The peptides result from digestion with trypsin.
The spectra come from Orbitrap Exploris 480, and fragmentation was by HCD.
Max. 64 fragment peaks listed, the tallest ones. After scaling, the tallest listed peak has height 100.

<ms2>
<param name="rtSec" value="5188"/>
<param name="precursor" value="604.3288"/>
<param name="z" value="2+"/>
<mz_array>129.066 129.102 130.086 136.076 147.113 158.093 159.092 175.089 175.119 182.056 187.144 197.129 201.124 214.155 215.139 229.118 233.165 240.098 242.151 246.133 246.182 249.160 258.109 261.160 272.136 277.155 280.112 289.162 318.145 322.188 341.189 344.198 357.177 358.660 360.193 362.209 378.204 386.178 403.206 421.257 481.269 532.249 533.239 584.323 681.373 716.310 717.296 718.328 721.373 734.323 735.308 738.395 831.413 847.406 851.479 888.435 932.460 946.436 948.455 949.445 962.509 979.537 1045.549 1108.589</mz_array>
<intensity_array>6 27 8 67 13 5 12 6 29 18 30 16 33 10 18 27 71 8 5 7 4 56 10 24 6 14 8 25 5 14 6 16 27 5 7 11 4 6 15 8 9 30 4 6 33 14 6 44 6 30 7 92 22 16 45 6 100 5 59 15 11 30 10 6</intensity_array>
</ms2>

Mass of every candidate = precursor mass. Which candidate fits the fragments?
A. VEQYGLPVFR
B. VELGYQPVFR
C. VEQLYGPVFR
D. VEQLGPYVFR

Select D (VEQLGPYVFR). b and y ions matched to peaks: 8 for A, 6 for B, 9 for C and 12 for D.

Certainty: firm, 99%
Annotated peaks:
Imm-Y: 136.08
y1-NH3: 158.09
y1: 175.12
a2: 201.12
b2: 229.12
internal GPY: 318.15
y2: 322.19
y5++: 341.19
b3: 357.18
internal PYV: 360.19
y3: 421.26
y4: 584.32
y5: 681.37
y6-NH3: 721.37
y6: 738.40
y7: 851.48
y8-NH3: 962.51
y8: 979.54
y9: 1108.59